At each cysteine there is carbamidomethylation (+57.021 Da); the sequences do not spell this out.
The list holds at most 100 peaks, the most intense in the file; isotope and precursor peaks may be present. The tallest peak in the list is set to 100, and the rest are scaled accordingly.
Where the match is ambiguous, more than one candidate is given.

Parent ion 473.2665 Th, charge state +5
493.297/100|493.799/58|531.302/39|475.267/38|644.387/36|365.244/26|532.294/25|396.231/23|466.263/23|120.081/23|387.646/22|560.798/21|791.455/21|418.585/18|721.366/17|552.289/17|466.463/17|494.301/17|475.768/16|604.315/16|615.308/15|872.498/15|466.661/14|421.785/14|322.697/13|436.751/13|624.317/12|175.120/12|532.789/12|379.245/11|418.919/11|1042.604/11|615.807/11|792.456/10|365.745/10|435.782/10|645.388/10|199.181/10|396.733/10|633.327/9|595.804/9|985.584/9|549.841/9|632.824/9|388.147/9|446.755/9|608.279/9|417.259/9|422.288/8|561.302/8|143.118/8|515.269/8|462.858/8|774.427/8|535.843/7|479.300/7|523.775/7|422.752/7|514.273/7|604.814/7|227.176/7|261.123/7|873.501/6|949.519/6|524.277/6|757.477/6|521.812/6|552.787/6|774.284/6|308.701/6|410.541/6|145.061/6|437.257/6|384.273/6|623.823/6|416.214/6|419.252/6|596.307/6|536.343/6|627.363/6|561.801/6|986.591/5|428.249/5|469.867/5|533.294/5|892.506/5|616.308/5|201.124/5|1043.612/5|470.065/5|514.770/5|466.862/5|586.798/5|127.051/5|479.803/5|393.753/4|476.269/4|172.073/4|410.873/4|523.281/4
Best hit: RVKPYIIDLGSGNGTFLNNKR (high)
Formula: C105H172N32O30
Precursor error: +1.9 ppm
Matched intensity: 66%
Backbone bonds with an ion: 15 of 20
Protein match: Smad nuclear-interacting protein 1 (SNIP1, Q8TAD8)
Residues: 323-343
Organism: Homo sapiens
Annotated peaks: 120.081 imm F, 127.051 int GS-H2O, 145.061 int GS, 172.073 int GN, 175.120 y1, 199.181 int II-CO, 227.176 int II, 261.123 int PY, 322.697 b5^2+, 379.245 b6^2+, 384.273 b3, 396.231 y6^2+, 396.733 y6^2+ isotope, 417.259 y3, 435.782 b7^2+, 446.755 y7^2+, 466.263 y8-H2O^2+, 469.867 p-NH3^5+, 470.065 p-NH3^5+ isotope, 475.267 y8^2+, 475.768 y8^2+ isotope, 476.269 y8^2+ 2nd isotope, 493.297 b8^2+, 493.799 b8^2+ isotope, 494.301 b8^2+ 2nd isotope, 514.273 y4-NH3, 523.281 y9-H2O^2+, 523.775 y9-NH3^2+, 524.277 y9-NH3^2+ isotope, 531.302 y4, 532.294 y9^2+, 549.841 b9^2+, 552.289 y10-NH3^2+, 552.787 y10-NH3^2+ isotope, 560.798 y10^2+, 561.302 y10^2+ isotope, 561.801 y10^2+ 2nd isotope, 595.804 y11-NH3^2+, 596.307 y11-NH3^2+ isotope, 604.315 y11^2+, 604.814 y11^2+ isotope, 623.823 y12-H2O^2+, 624.317 y12-NH3^2+, 627.363 b5-NH3, 632.824 y12^2+, 633.327 y12^2+ isotope, 644.387 b5, 645.388 b5 isotope, 757.477 b6, 774.427 y6-NH3, 791.455 y6, 792.456 y6 isotope, 892.506 y7, 949.519 y8, 985.584 b8, 986.591 b8 isotope

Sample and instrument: The sample material stems from Homo sapiens. Proteolytic enzyme: trypsin. The method of fragmentation was HCD.